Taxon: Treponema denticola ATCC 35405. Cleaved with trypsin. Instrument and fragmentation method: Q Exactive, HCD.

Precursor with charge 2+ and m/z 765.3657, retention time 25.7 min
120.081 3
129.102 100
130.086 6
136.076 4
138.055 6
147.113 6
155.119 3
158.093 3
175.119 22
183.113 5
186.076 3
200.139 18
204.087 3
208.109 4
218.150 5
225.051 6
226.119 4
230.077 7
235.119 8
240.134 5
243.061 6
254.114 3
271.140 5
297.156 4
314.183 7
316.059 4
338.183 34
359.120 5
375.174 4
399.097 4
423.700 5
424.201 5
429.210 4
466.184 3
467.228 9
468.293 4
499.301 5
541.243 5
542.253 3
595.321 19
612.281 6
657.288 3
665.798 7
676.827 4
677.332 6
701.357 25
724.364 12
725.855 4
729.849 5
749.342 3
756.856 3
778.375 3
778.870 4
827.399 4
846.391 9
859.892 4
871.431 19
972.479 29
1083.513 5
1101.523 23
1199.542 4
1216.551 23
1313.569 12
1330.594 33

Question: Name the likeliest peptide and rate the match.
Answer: AKNDETFEKEYR
Probability: 99%

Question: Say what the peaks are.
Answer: 120.081 (imm. F) | 136.076 (imm. Y) | 158.093 (y1-NH3) | 175.119 (y1) | 183.113 (b2-NH3) | 200.139 (b2) | 230.077 (int(ND)) | 297.156 (b3-NH3) | 314.183 (b3) | 338.183 (y2) | 359.120 (int(NDE)) | 429.210 (b4) | 467.228 (y3) | 595.321 (y4) | 657.288 (y10-NH3²⁺) | 665.798 (y10²⁺) | 724.364 (y5) | 729.849 (y11²⁺) | 756.856 (parent-NH3²⁺) | 871.431 (y6) | 972.479 (y7) | 1083.513 (y8-H2O) | 1101.523 (y8) | 1216.551 (y9) | 1313.569 (y10-NH3) | 1330.594 (y10)